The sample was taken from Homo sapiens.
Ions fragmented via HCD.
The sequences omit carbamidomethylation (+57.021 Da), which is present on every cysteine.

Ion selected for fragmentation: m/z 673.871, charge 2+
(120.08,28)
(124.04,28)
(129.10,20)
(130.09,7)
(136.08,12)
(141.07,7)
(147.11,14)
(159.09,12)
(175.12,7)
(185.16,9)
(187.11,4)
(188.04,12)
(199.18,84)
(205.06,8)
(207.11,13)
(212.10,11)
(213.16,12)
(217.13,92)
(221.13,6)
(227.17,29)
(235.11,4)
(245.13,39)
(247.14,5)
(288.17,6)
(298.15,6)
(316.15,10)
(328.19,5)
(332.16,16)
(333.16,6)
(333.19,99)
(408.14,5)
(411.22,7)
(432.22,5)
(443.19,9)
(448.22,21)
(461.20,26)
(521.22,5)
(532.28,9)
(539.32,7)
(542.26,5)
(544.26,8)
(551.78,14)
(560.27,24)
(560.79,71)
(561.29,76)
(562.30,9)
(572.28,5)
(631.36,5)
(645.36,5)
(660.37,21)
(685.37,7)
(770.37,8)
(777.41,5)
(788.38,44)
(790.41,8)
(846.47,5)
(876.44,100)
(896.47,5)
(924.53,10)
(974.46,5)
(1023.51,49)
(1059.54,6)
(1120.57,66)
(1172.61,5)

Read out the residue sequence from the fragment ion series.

The precursor, m/z 673.871 with charge state 2+, has neutral mass 1345.727 Da.

The y-ion series, read from the C-terminus, with a start of 19.018 (water plus a proton):
y1 147.11: +128.09 = K
y2 333.19: +186.08 = W
y3 448.22: +115.03 = D
y5 660.37: +212.15 = a mass that would fit L/I + V
y7 876.44: +216.07 = a mass that would fit D + T, or E + S
y8 1023.51: +147.07 = F
y9 1120.57: +97.06 = P
What is left from the last y ion to MH+: 226.16 = a gap consistent with L/I + L/I

Partial sequence: [226.16 Da]PF[216.07 Da][212.15 Da]DWK.

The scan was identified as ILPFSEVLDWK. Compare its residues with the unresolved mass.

The gap of 226.16 is IL, calculated 226.168.
The gap of 216.07 is SE, calculated 216.075.
The gap of 212.15 is VL, calculated 212.152.
Calculated mass 1345.728 Da; observed 1345.727 Da.

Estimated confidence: 0.99
Fragment annotation: {"y1": 147.11, "y2": 333.19, "y3": 448.22, "y5": 660.37, "y7": 876.44, "y8": 1023.51, "y9": 1120.57, "y9^2": 560.79, "b2": 227.17, "y1-H2O": 129.10, "y1-NH3": 130.09, "y9-H2O^2": 551.78, "a2": 199.18, "int. VL-CO": 185.16, "int. FS-CO": 207.11, "int. VL": 213.16, "int. PF-CO": 217.13, "int. FS": 235.11, "int. PF": 245.13, "int. SEV": 316.15, "int. VLD": 328.19, "int. PFS": 332.16, "int. PFSE": 461.20, "int. PFSEV": 560.27, "Imm-F": 120.08, "Imm-W": 159.09, "y9^2 13C": 561.29}